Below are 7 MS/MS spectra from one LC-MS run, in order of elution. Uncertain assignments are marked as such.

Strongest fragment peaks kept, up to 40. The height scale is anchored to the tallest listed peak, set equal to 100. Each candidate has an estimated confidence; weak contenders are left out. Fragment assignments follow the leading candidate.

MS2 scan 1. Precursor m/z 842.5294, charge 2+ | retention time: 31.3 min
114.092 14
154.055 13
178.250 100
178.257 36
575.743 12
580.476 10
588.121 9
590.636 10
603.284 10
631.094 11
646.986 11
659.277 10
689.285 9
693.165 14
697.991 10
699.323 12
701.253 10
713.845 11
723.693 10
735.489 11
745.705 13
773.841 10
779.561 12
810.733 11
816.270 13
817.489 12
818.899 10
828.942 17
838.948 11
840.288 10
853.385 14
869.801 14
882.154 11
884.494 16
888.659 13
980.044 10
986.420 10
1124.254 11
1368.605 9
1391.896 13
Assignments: -
Suggested sequence: not identified

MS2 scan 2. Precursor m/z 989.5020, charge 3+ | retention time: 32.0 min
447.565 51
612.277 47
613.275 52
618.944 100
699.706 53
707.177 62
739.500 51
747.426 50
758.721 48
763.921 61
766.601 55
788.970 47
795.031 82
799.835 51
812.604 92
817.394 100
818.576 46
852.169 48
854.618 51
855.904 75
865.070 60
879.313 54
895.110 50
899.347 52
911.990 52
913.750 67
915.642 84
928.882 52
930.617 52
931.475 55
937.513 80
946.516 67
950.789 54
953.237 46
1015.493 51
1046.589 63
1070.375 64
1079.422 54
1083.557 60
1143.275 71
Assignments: -
Suggested sequence: not identified

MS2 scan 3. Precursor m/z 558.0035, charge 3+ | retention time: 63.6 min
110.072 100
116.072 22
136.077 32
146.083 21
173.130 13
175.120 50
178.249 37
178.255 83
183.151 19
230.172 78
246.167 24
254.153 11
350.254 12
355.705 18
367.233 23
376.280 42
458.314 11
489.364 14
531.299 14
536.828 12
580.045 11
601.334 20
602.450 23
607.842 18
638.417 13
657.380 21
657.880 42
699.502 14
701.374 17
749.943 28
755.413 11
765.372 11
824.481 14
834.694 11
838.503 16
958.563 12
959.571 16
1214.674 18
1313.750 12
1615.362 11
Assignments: -
Suggested sequence: no peptide assigned

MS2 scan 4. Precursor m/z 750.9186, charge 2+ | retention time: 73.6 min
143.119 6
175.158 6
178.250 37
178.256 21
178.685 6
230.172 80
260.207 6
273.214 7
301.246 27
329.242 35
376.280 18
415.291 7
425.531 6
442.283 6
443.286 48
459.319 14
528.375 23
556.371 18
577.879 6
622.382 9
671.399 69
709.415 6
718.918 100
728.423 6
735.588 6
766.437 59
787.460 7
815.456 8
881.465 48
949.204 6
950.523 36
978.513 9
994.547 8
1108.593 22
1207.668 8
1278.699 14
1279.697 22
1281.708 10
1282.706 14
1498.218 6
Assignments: -
Suggested sequence: none found

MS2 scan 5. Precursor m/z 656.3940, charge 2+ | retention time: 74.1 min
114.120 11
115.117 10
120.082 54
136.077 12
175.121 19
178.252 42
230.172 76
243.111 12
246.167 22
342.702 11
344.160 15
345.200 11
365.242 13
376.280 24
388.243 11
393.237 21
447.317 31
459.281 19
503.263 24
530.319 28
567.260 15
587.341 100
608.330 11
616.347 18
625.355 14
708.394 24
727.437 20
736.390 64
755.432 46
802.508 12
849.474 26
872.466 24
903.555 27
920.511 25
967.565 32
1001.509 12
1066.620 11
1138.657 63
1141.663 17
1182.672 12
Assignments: -
Suggested sequence: unknown

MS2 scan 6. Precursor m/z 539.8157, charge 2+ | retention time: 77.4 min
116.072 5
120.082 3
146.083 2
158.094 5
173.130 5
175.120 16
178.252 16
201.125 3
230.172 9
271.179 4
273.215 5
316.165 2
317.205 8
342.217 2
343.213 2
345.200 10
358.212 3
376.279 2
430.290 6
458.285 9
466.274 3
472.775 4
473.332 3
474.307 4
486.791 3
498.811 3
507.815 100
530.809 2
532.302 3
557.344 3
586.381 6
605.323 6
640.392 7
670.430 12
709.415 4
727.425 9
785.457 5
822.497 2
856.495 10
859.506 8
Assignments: {"175.120": "y1 +R", "474.307": "y4 +VSL", "345.200": "b1 +(+229.16)-D", "458.285": "b2 +L", "605.323": "b3 +M(+15.99)", "158.094": "y1-NH3", "271.179": "y2-NH3", "358.212": "y3-NH3", "557.344": "y5-CH4SO", "670.430": "y6-CH4SO", "640.392": "b4-CH4SO", "727.425": "b5-CH4SO", "317.205": "a1", "430.290": "a2", "507.815": "p-CH4SO++", "530.809": "p-H2O++", "230.172": "intact tag"}
Suggested sequence: (+229.16)-DLM(+15.99)VSLR
Match probability: 50%

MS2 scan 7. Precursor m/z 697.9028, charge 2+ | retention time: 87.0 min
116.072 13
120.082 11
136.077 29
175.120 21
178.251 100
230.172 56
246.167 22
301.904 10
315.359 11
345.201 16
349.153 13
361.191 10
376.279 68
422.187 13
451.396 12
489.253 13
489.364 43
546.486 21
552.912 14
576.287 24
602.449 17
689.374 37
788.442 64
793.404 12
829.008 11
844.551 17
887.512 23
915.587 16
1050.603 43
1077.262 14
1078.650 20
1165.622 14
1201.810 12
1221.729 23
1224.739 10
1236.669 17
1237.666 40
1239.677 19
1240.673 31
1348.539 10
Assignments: {"175.120": "y1 +R", "1050.603": "y10", "345.201": "b1 +(+229.16)-D", "489.253": "b3 +GS", "576.287": "b4 +S", "689.374": "b5 +L", "788.442": "b6 +V", "887.512": "b7 +V", "136.077": "immonium Y", "230.172": "intact tag"}
Suggested sequence: (+229.16)-DGSSLVVLYGR
Match probability: 95%
Error: +10.2 ppm
Share of listed intensity explained: 34%
Cleavages seen: 7 of 10
Order taken from the database: G2-S3, L8-G10

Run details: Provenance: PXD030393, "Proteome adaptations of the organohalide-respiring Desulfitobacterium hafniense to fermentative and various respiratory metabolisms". Biological source: Desulfitobacterium hafniense DCB-2. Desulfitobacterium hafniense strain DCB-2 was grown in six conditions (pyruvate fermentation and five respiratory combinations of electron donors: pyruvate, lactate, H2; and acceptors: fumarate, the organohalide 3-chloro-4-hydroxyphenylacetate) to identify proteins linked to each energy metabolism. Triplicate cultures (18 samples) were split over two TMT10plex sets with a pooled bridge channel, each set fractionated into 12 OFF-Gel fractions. Sample conditions: strain: DCB-2; material: cells; extract: OFF-Gel peptide fraction; fraction: 08. Peptides were generated by digestion with trypsin. Mass spectrometer: Orbitrap Fusion Lumos. Fragmentation method: HCD.